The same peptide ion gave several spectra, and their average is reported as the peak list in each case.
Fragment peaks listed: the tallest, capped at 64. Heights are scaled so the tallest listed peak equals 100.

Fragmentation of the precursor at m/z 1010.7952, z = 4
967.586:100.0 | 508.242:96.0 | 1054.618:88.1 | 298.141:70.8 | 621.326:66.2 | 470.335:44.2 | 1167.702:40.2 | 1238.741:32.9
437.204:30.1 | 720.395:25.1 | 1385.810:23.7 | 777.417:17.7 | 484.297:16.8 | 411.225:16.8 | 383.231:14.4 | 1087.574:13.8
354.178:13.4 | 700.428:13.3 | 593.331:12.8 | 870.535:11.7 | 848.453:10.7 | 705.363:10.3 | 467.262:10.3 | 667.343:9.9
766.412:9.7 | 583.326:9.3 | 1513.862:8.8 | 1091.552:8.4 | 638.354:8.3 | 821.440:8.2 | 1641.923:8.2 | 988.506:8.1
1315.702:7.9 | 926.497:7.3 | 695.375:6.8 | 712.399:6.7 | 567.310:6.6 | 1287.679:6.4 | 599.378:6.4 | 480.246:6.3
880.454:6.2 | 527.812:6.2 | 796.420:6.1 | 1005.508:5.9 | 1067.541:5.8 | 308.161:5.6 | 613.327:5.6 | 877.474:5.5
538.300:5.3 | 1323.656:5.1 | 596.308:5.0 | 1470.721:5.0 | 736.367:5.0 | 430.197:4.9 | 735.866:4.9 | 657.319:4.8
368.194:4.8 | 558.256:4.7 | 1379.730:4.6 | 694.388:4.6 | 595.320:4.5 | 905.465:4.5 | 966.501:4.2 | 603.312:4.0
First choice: E(-18.01)VPEAIVGAGTVLNPQQLAEVTEAGAQFAISPGLTEPLLK, strong
Monoisotopic mass: 4039.1518 Da
Bond coverage: 18 of 39
From protein: KHG/KDPG aldolase (eda, P0A955)
Location: 63-102
Species: Escherichia coli
Peak labels: {"967.586": "y9", "508.242": "b5", "1054.618": "y10", "298.141": "internal-PEA", "621.326": "b6", "470.335": "y4", "1167.702": "y11", "1238.741": "y12", "437.204": "b4", "720.395": "b7", "1385.810": "y13", "777.417": "b8", "484.297": "y9(2+)", "411.225": "internal-PEAI", "1087.574": "b12-H2O", "354.178": "internal-PQQ", "700.428": "y6", "593.331": "a6", "870.535": "y8", "848.453": "b9", "467.262": "internal-PQQL", "667.343": "internal-PQQLAE", "1513.862": "y14", "1641.923": "y16", "988.506": "b11-H2O", "1315.702": "b14-NH3", "567.310": "internal-PEAIVG", "599.378": "y5", "480.246": "a5", "527.812": "y10(2+)", "308.161": "b3", "538.300": "internal-PQQLA", "603.312": "b6-H2O"}

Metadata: The sample material stems from Escherichia coli. Fragmented using HCD.